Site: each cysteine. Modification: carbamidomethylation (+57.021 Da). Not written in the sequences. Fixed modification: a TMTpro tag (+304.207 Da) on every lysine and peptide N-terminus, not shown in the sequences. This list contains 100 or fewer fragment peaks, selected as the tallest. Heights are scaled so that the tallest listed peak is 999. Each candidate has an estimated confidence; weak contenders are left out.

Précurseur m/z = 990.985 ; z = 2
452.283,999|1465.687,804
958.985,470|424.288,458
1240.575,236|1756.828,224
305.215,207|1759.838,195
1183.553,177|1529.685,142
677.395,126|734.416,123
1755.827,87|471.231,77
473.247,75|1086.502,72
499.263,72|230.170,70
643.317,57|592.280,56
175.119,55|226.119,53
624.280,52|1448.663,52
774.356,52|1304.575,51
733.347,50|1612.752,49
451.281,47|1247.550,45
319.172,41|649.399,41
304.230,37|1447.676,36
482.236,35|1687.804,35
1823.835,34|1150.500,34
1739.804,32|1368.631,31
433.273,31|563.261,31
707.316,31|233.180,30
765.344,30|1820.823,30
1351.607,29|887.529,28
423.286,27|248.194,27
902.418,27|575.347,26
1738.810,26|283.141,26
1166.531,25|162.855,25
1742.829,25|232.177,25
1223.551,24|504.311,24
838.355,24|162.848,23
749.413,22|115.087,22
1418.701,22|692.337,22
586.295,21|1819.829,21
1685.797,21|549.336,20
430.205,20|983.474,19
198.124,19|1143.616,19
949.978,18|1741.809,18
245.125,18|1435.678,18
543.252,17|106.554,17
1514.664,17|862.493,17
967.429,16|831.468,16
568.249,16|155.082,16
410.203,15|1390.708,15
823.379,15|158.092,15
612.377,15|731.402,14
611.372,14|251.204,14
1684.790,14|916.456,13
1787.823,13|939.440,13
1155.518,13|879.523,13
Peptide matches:
1. FPQGPPSQMGSPM(ox)GSR: 0.99
Backbone bonds with an ion: 10 of 15
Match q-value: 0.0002
Order not shown by the fragments: P6-Q8, G10-S11, P12-M13, G14-S15
What each peak is: b1 at 452.283; y15-CH4SO at 1465.687; precursor-CH4SO²⁺ at 958.985; a1 at 424.288; y13-CH4SO at 1240.575; intact tag at 305.215; y12-CH4SO at 1183.553; y15 at 1529.685; b3 at 677.395; b4 at 734.416; y11-CH4SO at 1086.502; y5-CH4SO at 499.263; y7-CH4SO at 643.317; y12-CH4SO²⁺ at 592.280; y1 at 175.119; y12²⁺ at 624.280; y8-CH4SO at 774.356; y13 at 1304.575; y15-CH4SO²⁺ at 733.347; y12 at 1247.550; y3 at 319.172; a3 at 649.399; y11 at 1150.500; y14-CH4SO at 1368.631; y5 at 563.261; y7 at 707.316; y15²⁺ at 765.344; y9-CH4SO at 902.418; internal PQG at 283.141; y8 at 838.355; b11 at 1418.701; y6-CH4SO at 586.295; b2 at 549.336; b8 at 1143.616; y2-NH3 at 245.125; b5 at 831.468; internal PPSQ at 410.203; a11 at 1390.708; y1-NH3 at 158.092

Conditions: Cleavage enzyme: trypsin. Ion dissociation was performed by HCD.